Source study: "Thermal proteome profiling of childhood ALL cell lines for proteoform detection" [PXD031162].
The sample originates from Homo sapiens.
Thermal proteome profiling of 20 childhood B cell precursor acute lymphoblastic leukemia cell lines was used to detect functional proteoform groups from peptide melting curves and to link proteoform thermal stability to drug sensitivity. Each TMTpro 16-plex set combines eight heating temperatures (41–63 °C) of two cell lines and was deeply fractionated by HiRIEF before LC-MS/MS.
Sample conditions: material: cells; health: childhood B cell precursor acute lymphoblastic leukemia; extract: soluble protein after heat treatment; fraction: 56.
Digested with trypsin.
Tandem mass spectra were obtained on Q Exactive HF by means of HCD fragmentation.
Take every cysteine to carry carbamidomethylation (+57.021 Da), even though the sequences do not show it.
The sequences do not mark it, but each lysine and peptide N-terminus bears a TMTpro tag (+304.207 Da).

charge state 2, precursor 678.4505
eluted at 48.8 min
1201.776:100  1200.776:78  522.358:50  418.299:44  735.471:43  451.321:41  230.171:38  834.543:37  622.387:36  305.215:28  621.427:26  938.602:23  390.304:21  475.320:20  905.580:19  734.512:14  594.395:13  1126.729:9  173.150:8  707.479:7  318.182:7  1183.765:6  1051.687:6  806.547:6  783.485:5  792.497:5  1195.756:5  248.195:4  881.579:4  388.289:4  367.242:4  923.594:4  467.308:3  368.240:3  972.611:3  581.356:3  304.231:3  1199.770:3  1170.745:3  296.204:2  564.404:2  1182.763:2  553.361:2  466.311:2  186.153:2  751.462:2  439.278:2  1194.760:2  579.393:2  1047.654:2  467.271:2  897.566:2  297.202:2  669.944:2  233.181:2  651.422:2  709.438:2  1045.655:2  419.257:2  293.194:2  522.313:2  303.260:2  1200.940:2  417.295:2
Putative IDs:
1) LGFLVAK	high
Chemical formula: C53[13C]14H112N10[15N]4O14 | Precursor mass error: +2.3 ppm | Bond coverage: 6 of 6 | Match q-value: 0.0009 | Observed mass: 1354.886 Da | Order not fixed by the main ion series: none
Identified fragments: 305.22 = tag ion; 318.18 = int. GFL; 390.30 = a_1; 418.30 = b_1; 451.32 = y_1; 475.32 = b_2; 522.36 = y_2; 594.40 = a_3; 621.43 = y_3; 622.39 = b_3; 707.48 = a_4; 734.51 = y_4; 735.47 = b_4; 806.55 = a_5; 834.54 = b_5; 881.58 = y_5; 905.58 = b_6; 938.60 = y_6